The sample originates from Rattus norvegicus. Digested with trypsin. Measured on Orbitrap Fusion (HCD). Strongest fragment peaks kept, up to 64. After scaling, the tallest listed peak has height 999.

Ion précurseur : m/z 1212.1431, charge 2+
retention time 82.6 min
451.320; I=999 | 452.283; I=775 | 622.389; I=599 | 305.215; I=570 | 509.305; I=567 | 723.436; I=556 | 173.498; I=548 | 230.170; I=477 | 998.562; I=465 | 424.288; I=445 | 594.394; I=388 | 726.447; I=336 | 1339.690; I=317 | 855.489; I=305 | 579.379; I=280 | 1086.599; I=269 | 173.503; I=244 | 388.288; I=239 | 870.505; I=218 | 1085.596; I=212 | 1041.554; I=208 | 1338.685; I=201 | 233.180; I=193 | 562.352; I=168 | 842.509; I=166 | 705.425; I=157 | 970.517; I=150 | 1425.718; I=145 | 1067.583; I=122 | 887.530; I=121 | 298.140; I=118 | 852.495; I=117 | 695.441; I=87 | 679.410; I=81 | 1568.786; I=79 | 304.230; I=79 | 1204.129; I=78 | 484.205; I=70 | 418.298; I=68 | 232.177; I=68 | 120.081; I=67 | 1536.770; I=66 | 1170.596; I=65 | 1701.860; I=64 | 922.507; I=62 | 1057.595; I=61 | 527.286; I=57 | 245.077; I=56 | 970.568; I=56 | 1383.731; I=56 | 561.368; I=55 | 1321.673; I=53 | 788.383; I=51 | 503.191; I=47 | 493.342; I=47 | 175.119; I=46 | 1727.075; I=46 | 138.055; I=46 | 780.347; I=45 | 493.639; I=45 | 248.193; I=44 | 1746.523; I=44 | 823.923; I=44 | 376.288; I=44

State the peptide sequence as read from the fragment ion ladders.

A neutral mass of 2422.272 Da follows from the precursor at m/z 1212.1431 with charge 2+.

y series, C-terminal residue first, counted from water plus a proton (19.018):
y1 451.320: +432.302 = K(+304.21)
y2 579.379: +128.059 = Q
y3 726.447: +147.068 = F
y4 855.489: +129.042 = E
y5 970.517: +115.028 = D
y6 1041.554: +71.037 = A
y7 1170.596: +129.042 = E
y9 1338.685: +168.089 = tentatively A + P, order unknown
y10 1425.718: +87.033 = S
The last y ion falls 997.56 short of MH+, which corresponds to a gap that this step does not resolve

b ions in order from the N-terminus, measured from a proton (1.007):
b1 452.283: +451.276 = F with the terminal +304.21
b2 509.305: +57.022 = G
b3 622.389: +113.084 = L/I
b4 723.436: +101.047 = T
b5 870.505: +147.069 = F
b6 998.562: +128.057 = Q
b7 1085.596: +87.034 = S
b? 1568.786: +483.190 = a gap that this step does not resolve

Putting the steps together: [TMTpro]-FGLTFQS(168.089 Da)EADEFQK[TMTpro]. This is not a full sequence. I and L are not distinguished.

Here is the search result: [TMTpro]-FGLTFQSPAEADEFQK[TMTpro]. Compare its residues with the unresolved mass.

- PA: calculated 168.090, observed 168.089
The whole peptide comes to 2422.267 Da, against 2422.272 measured.

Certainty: 99%
Identified fragments: 120.081 [imm. F] | 245.077 [DE internal] | 298.140 [PAE internal] | 305.215 [intact tag] | 424.288 [a1] | 451.320 [y1] | 452.283 [b1] | 484.205 [PAEAD internal] | 509.305 [b2] | 561.368 [y2-H2O] | 562.352 [y2-NH3] | 579.379 [y2] | 594.394 [a3] | 622.389 [b3] | 695.441 [a4] | 705.425 [b4-H2O] | 723.436 [b4] | 726.447 [y3] | 842.509 [a5] | 852.495 [b5-H2O] | 855.489 [y4] | 870.505 [b5] | 970.517 [y5] | 970.568 [a6] | 998.562 [b6] | 1041.554 [y6] | 1057.595 [a7] | 1067.583 [b7-H2O] | 1085.596 [b7] | 1086.599 [b7 isotope] | 1170.596 [y7] | 1338.685 [y9] | 1339.690 [y9 isotope] | 1425.718 [y10] | 1568.786 [b12]